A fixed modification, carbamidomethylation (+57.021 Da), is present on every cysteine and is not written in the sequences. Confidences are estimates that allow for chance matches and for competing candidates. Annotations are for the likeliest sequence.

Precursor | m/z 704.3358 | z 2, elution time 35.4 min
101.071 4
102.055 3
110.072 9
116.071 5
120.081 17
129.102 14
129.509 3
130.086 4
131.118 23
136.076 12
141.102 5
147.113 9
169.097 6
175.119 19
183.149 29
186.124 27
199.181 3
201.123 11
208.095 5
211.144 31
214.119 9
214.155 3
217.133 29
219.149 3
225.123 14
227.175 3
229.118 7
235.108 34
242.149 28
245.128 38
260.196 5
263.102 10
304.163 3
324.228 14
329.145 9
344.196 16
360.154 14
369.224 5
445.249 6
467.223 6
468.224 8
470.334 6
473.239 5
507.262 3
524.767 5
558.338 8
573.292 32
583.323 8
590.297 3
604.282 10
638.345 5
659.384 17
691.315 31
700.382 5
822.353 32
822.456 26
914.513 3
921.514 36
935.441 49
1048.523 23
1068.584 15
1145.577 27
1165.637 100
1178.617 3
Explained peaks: 175.119 = y1, 304.163 = y2, 467.223 = y3, 604.282 = y4, 691.315 = y5, 822.353 = y6, 935.441 = y7, 468.224 = y7++, 1048.523 = y8, 524.767 = y8++, 1145.577 = y9, 573.292 = y9++, 263.102 = b2, 360.154 = b3, 473.239 = b4, 235.108 = a2, 324.228 = int. PLL, 102.055 = immonium E, 110.072 = immonium H, 120.081 = immonium F, 136.076 = immonium Y
Best match: DFPLLMSHYER
Confidence in the match: 90%
Modified residues: none | Elemental formula: C64H94N16O18S | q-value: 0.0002 | Precursor neutral mass: 1406.657 Da
Probable co-eluting peptide: IQPFVYTIQAAR (2+, m/z 703.89): 242.149 = b2, 445.249 = y4, 558.338 = y5, 659.384 = y6, 921.514 = y8, 1068.584 = y9, 1165.637 = y10

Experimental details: The sample material stems from Pocillopora acuta. The study asks which coral proteins change at the onset of metamorphosis, from swimming planula to the metamorphosis-committed settler (stage 4). Pools of larvae from distinct brooding Pocillopora acuta parent colonies were sampled at both stages to consider maternal carry-over effects. Sample details: material: whole larvae (pool of 10); time: planula larva. Proteins were proteolysed with trypsin. Instrument: Q Exactive HF (fragmentation by HCD).